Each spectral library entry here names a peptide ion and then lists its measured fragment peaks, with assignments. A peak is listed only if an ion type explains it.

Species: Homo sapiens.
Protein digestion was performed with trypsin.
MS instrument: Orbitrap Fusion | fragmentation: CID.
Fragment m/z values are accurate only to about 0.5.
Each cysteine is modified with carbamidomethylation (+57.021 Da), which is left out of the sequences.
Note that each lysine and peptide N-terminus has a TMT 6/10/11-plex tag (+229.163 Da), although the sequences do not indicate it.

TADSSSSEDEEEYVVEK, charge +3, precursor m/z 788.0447
#1 376.32/18 [y1]
#2 487.31/4 [y2-H2O]
#3 505.31/37 [y2]
#4 506.26/6 [y2 iso1]
#5 604.42/40 [y3]
#6 605.44/8 [y3 iso1]
#7 620.04/3 [b10(2+)]
#8 675.25/2 [b11-H2O(2+)]
#9 684.84/10 [y9(2+)]
#10 691.27/2 [b5]
#11 703.41/15 [y4]
#12 704.59/3 [y4 iso1]
#13 739.91/5 [b12-H2O(2+)]
#14 748.58/14 [b12(2+)]
#15 778.50/3 [b6]
#16 821.47/5 [b13-H2O(2+)]
#17 830.41/63 [b13(2+)]
#18 866.29/6 [y5]
#19 880.01/100 [y13(2+) or b14(2+)]
#20 920.32/2 [b15-H2O(2+)]
#21 929.69/42 [b15(2+)]
#22 993.96/17 [b16(2+)]
#23 1109.31/2 [b9]
#24 1367.43/2 [b11]
#25 1496.60/6 [b12]
#26 1659.73/2 [b13]
ID confidence: 99%

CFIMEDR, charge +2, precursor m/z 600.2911
#1 290.17/46 [y2]
#2 537.31/26 [b2]
#3 591.60/62 [precursor-H2O(2+)]
#4 650.31/37 [b3]
#5 663.24/15 [y5]
#6 781.29/30 [b4]
#7 810.59/26 [y6]
#8 910.38/100 [b5]
#9 1025.60/92 [b6]
ID confidence: 99%

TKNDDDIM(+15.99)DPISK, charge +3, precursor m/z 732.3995
#1 376.65/6 [y1]
#2 459.57/27 [b4(2+) or y6-H2O(2+)]
#3 463.60/13 [y2]
#4 517.05/36 [b5(2+)]
#5 574.56/70 [b6(2+)]
#6 576.69/4 [y3]
#7 631.17/21 [b7(2+) or y9-H2O(2+)]
#8 673.67/94 [y4]
#9 704.32/13 [b8(2+)]
#10 762.00/100 [b9(2+)]
#11 788.78/12 [y5]
ID confidence: 99%

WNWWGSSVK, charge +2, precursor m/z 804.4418
#1 376.38/48 [y1]
#2 416.28/23 [b1]
#3 530.54/59 [b2]
#4 562.52/20 [y3]
#5 649.48/31 [y4]
#6 688.36/35 [a3]
#7 699.43/23 [b3-NH3]
#8 706.38/84 [y5]
#9 716.37/55 [b3]
#10 795.72/60 [precursor-H2O(2+)]
#11 892.52/100 [y6]
#12 902.48/44 [b4]
#13 1046.42/18 [b6]
#14 1078.46/48 [y7]
#15 1192.37/52 [y8]
#16 1232.37/18 [b8]
ID confidence: 99%